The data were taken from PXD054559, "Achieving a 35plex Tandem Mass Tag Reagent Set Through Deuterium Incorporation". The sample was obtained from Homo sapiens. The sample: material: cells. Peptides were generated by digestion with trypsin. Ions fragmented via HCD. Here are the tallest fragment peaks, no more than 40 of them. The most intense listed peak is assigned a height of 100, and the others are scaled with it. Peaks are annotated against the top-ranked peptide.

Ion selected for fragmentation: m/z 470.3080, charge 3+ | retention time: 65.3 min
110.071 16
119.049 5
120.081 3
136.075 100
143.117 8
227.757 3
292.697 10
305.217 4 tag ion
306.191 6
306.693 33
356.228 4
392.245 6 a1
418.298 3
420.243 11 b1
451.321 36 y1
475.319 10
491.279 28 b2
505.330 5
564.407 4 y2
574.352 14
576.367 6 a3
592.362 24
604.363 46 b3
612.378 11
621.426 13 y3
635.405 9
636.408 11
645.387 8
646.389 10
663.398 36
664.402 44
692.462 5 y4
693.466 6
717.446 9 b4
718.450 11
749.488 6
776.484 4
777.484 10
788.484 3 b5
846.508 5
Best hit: [TMTpro]-DALLAGLK[TMTpro]
Conf.: strong, 90%
PTMs: a TMTpro tag on the N-terminus and a TMTpro tag on K8
Molecular formula: C52[13C]14H115N11[15N]4O17
Monoisotopic mass: 1407.8946 Da
Mass error: +5.3 ppm
Share of listed intensity explained: 29%
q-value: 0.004
Source protein: AT-rich interactive domain-containing protein 2 (ARID2, Q68CP9)
Taxon: Homo sapiens
Neutral mass: 1407.902 Da